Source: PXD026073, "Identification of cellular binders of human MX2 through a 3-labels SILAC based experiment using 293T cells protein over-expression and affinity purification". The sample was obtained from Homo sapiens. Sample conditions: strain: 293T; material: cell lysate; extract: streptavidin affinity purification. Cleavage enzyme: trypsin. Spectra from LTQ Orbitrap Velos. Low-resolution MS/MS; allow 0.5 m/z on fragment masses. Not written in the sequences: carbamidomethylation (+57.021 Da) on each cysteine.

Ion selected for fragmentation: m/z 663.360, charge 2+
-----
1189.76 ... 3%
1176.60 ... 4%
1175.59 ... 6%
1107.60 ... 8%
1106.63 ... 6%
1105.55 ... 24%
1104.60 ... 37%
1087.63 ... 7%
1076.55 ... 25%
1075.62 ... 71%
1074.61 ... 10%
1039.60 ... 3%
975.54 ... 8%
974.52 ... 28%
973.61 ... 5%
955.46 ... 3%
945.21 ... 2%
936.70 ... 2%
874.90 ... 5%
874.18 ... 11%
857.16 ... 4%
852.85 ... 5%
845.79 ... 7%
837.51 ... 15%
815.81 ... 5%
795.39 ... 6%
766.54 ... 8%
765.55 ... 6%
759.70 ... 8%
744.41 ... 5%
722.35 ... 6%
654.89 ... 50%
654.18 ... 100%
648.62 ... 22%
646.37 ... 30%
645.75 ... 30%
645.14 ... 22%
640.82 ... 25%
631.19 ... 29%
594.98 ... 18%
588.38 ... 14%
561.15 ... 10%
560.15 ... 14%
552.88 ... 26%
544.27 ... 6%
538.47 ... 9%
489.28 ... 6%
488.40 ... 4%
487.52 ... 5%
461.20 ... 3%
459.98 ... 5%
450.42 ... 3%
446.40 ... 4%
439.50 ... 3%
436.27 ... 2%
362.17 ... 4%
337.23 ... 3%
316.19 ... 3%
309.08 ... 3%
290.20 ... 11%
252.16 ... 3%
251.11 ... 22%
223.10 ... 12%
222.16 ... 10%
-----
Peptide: HLTHAQSTLDAK[Label:2H(4)]
Certainty: 99%
Elemental formula: C56H88[2H]4N18O19
Explained intensity: 55%
Taxon: Homo sapiens
Observed mass: 1324.705 Da
Order not fixed by the main ion series: Q6-T8
Peak identities: 654.18 is prec-H2O++, 1075.62 is y_10, 1104.60 is b_10, 974.52 is y_9, 552.88 is b_10++, 1076.55 is y_10 isotope, 1105.55 is b_10 isotope, 251.11 is b_2, 594.98 is y_11++, 837.51 is y_8, 560.15 is b_5, 588.38 is b_11++, 223.10 is a_2, 222.16 is y_2, 538.47 is y_10++, 766.54 is y_7, 975.54 is y_9 isotope, 1087.63 is b_10-NH3, 1175.59 is b_11, 489.28 is b_4, 1176.60 is b_11 isotope, 337.23 is y_3, 450.42 is y_4